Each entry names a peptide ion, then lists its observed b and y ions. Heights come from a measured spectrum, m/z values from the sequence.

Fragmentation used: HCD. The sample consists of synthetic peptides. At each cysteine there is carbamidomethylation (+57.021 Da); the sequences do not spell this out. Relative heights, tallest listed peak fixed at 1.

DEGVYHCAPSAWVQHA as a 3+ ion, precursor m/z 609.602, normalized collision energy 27
227.11 (0.550) <y2+>
245.08 (0.886) <b2+>
302.10 (0.364) <b3+>
320.66 (0.127) <y5++>
355.17 (0.307) <y3+>
401.17 (0.067) <b4+>
448.22 (0.612) <y8++>
454.24 (0.497) <y4+>
466.68 (0.082) <b8++>
558.72 (0.080) <b10++>
632.29 (0.176) <y11++>
640.32 (0.594) <y5+>
711.36 (0.314) <y6+>
713.82 (0.378) <y12++>
763.35 (0.110) <y13++>
791.86 (1.000) <y14++>
798.39 (0.288) <y7+>
895.44 (0.411) <y8+>
932.36 (0.434) <b8+>
1126.51 (0.108) <y10+>
1187.48 (0.112) <b11+>

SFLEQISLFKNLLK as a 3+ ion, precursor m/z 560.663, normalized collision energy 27
147.11 (0.042) <y1+>
235.11 (0.275) <b2+>
260.20 (0.022) <y2+>
348.19 (0.037) <b3+>
373.28 (0.004) <y3+>
438.29 (0.006) <y7++>
477.23 (0.006) <b4+>
481.81 (0.015) <y8++>
487.32 (0.017) <y4+>
538.35 (0.029) <y9++>
602.38 (0.123) <y10++>
615.42 (0.019) <y5+>
666.90 (0.361) <y11++>
718.38 (0.004) <b6+>
723.44 (1.000) <y12++>
762.49 (0.044) <y6+>
796.97 (0.032) <y13++>
875.57 (0.020) <y7+>
962.60 (0.091) <y8+>
1075.69 (0.036) <y9+>
1203.75 (0.012) <y10+>

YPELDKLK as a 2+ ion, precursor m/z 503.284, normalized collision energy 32
147.11 (0.084) <y1+>
260.20 (0.035) <y2+>
261.12 (0.068) <b2+>
373.23 (0.006) <y6++>
388.29 (0.062) <y3+>
390.17 (0.033) <b3+>
421.75 (1.000) <y7++>
430.23 (0.001) <b7++>
616.40 (0.140) <y5+>
618.28 (0.021) <b5+>
745.45 (0.214) <y6+>
842.50 (0.204) <y7+>
859.46 (0.018) <b7+>

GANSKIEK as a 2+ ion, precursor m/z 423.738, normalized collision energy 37
129.07 (0.571) <b2+>
147.11 (1.000) <y1+>
243.11 (0.078) <b3+>
276.16 (0.322) <y2+>
302.69 (0.050) <y5++>
330.14 (0.095) <b4+>
359.71 (0.099) <y6++>
389.24 (0.449) <y3+>
395.23 (0.051) <y7++>
517.33 (0.238) <y4+>
604.37 (0.568) <y5+>
718.41 (0.297) <y6+>

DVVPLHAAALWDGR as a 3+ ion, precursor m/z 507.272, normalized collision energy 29
175.12 (0.089) <y1+>
215.10 (0.612) <b2+>
232.14 (0.189) <y2+>
267.13 (0.029) <y4++>
314.17 (0.066) <b3+>
347.17 (0.054) <y3+>
498.75 (0.454) <y9++>
533.25 (0.166) <y4+>
555.30 (0.115) <y10++>
603.82 (1.000) <y11++>
646.33 (0.088) <y5+>
653.36 (0.973) <y12++>
717.37 (0.107) <y6+>
732.40 (0.032) <b7+>
788.40 (0.142) <y7+>
859.44 (0.185) <y8+>
874.48 (0.041) <b9+>
996.50 (0.076) <y9+>

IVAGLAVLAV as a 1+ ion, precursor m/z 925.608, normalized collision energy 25
189.12 (0.007) <y2+>
213.16 (0.022) <b2+>
284.20 (0.070) <b3+>
302.21 (0.014) <y3+>
341.22 (0.134) <b4+>
401.28 (0.012) <y4+>
454.30 (0.232) <b5+>
472.31 (0.022) <y5+>
525.34 (0.884) <b6+>
585.40 (0.005) <y6+>
624.41 (1.000) <b7+>
642.42 (0.014) <y7+>
713.46 (0.026) <y8+>
737.49 (0.399) <b8+>
808.53 (0.230) <b9+>

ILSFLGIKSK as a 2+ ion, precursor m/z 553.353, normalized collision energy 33
147.11 (0.074) <y1+>
227.18 (0.360) <b2+>
234.14 (0.076) <y2+>
314.21 (0.083) <b3+>
323.22 (0.014) <y6++>
362.24 (0.123) <y3+>
396.75 (0.030) <y7++>
440.27 (0.135) <y8++>
461.28 (0.036) <b4+>
475.32 (0.033) <y4+>
496.81 (0.135) <y9++>
532.35 (0.303) <y5+>
574.36 (0.008) <b5+>
631.38 (0.013) <b6+>
645.43 (0.204) <y6+>
792.50 (0.164) <y7+>
879.53 (1.000) <y8+>
959.59 (0.008) <b9+>
992.61 (0.169) <y9+>

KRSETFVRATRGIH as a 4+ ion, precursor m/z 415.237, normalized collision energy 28
156.08 (0.925) <y1+>
251.14 (0.072) <b4++>
285.20 (0.040) <b2+>
301.67 (0.045) <b5++>
303.85 (0.036) <y8+++>
326.18 (0.069) <y3+>
327.69 (0.046) <y6++>
335.53 (0.043) <b8+++>
352.87 (0.077) <y9+++>
375.20 (0.078) <b6++>
386.56 (1.000) <y10+++>
405.74 (0.043) <y7++>
429.57 (0.045) <y11+++>
444.92 (0.153) <b11+++>
455.27 (0.297) <y8++>
458.58 (0.287) <y12+++>
463.93 (0.429) <b12+++>
501.28 (0.320) <b4+>
501.62 (0.757) <b13+++>
510.61 (0.260) <y13+++>
528.81 (0.394) <y9++>
579.33 (0.326) <y10++>
583.33 (0.037) <y5+>
602.33 (0.035) <b5+>
643.85 (0.036) <y11++>
654.37 (0.037) <y6+>
687.37 (0.110) <y12++>

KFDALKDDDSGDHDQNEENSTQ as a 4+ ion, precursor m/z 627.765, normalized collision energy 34
147.08 (1.000) <y1+>
248.12 (0.219) <y2+>
276.17 (0.036) <b2+>
391.20 (0.076) <b3+>
409.72 (0.026) <b7++>
462.23 (0.046) <b4+>
467.24 (0.040) <b8++>
520.56 (0.032) <b14+++>
524.75 (0.048) <b9++>
563.24 (0.064) <b15+++>
568.27 (0.017) <b10++>
575.32 (0.119) <b5+>
578.24 (0.021) <y5+>
601.26 (0.117) <b16+++>
644.27 (0.158) <b17+++>
654.29 (0.030) <b12++>
687.29 (0.072) <b18+++>
703.41 (0.039) <b6+>
722.82 (0.031) <b13++>
780.33 (0.132) <b14++>
844.36 (0.111) <b15++>
901.38 (0.104) <b16++>
933.47 (0.024) <b8+>
965.91 (0.164) <b17++>
1030.43 (0.106) <b18++>
1048.49 (0.028) <b9+>
1087.45 (0.045) <b19++>
1307.57 (0.018) <b12+>

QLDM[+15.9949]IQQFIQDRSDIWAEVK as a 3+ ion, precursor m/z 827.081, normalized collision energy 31
147.11 (0.587) <y1+>
242.15 (0.291) <b2+>
246.18 (0.800) <y2+>
357.18 (0.062) <b3+>
375.22 (0.170) <y3+>
446.26 (0.268) <y4+>
504.21 (0.084) <b4+>
552.30 (0.158) <y9++>
609.81 (0.143) <y10++>
617.30 (0.141) <b5+>
632.34 (0.102) <y5+>
673.84 (0.391) <y11++>
730.38 (0.350) <y12++>
745.42 (0.135) <y6+>
803.91 (0.490) <y13++>
867.94 (0.667) <y14++>
924.45 (0.216) <b15++>
931.97 (1.000) <y15++>
947.48 (0.090) <y8+>
988.52 (0.521) <y16++>
1062.03 (0.167) <y17++>
1103.58 (0.087) <y9+>
1119.55 (0.415) <y18++>
1176.09 (0.089) <y19++>